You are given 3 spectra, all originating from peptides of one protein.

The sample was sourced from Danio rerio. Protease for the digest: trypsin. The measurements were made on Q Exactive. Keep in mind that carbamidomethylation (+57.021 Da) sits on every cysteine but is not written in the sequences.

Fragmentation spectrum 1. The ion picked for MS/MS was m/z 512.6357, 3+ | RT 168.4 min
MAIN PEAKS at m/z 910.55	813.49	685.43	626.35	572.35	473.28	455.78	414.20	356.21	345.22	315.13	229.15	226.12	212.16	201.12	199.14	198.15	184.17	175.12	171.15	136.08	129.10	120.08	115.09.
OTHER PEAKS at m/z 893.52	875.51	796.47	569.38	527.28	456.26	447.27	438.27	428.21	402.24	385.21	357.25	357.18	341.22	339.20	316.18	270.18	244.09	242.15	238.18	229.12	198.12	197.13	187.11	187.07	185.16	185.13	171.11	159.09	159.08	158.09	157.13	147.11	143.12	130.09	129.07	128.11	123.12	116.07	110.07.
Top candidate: VVADQIPQLVQGLR
Confidence: firm, 99%
Ions assigned:
internal-VA-CO	143.12
y1-NH3	158.09
internal-AD-CO	159.08
internal-VA	171.11
a2	171.15
y1	175.12
internal-AD	187.07
internal-PQ-CO	198.12
b2	199.14
internal-PQ	226.12
internal-QI	242.15
internal-DQ	244.09
b3	270.18
internal-ADQ	315.13
internal-QIP	339.20
internal-QLV	341.22
y3	345.22
internal-DQI	357.18
b4	385.21
internal-VADQ	414.20
internal-ADQI	428.21
y8-NH3^2	447.27
y8^2	455.78
y4-NH3	456.26
y4	473.28
y5	572.35
b6	626.35
y6	685.43
y7-NH3	796.47
y7	813.49
y8-NH3	893.52
y8	910.55

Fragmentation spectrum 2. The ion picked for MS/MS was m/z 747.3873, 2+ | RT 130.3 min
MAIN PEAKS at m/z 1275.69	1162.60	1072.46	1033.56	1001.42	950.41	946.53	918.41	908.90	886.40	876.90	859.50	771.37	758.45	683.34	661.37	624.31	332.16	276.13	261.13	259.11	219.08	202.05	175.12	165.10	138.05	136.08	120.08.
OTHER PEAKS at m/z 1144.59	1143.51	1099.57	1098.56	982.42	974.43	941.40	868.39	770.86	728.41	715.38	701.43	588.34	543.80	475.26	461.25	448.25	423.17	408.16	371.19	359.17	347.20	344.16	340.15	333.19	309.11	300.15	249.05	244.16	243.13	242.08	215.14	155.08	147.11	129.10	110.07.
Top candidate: AM[+15.9949]LESSTGLIQTAR
Confidence: firm, 99%
Ions assigned:
b2-CH4SO	155.08
y1	175.12
b2	219.08
b3	332.16
y3	347.20
y4	475.26
y5	588.34
y6	701.43
y7	758.45
y8	859.50
y9	946.53
y10	1033.56
y11-H2O	1144.59
y11	1162.60
y12	1275.69
Another precursor seems to contribute: FQM[+15.9949]PDRGM[+15.9949]TAADDFYQGTR (3+, m/z 746.99): b2 276.13, y3 333.19, b3 423.17, y5 624.31, y6 771.37, y7 886.40, y8 1001.42, y9 1072.46, y10 1143.51

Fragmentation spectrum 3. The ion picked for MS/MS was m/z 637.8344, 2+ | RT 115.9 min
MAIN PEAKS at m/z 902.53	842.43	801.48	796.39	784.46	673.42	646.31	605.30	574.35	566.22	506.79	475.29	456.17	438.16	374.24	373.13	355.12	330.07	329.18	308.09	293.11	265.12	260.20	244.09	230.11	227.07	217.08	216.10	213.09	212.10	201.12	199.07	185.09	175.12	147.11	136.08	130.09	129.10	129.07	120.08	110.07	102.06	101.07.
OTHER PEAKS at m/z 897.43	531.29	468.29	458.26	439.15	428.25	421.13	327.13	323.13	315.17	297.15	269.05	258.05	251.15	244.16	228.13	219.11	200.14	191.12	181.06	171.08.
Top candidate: EDQTQVVTNLK
Confidence: firm, 99%
Ions assigned:
immonium Q	101.07
a1	102.06
y1-H2O	129.10
y1-NH3	130.09
y1	147.11
internal-QV-CO	200.14
internal-VT	201.12
internal-QT-H2O	212.10
internal-TN	216.10
a2	217.08
b2-H2O	227.07
internal-QV	228.13
internal-QT	230.11
internal-DQ	244.09
y2	260.20
internal-VTN-H2O	297.15
internal-VTN	315.17
internal-TQV	329.18
b3-H2O	355.12
b3	373.13
y3	374.24
internal-TQVV	428.25
b4-H2O	456.17
y4-NH3	458.26
y4	475.29
y9-H2O^2	506.79
y5	574.35
y6	673.42
y7-NH3	784.46
y7	801.48
y8	902.53

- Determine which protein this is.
  Talin-1 isoform X1 (tln1, A0A8M2B1K5).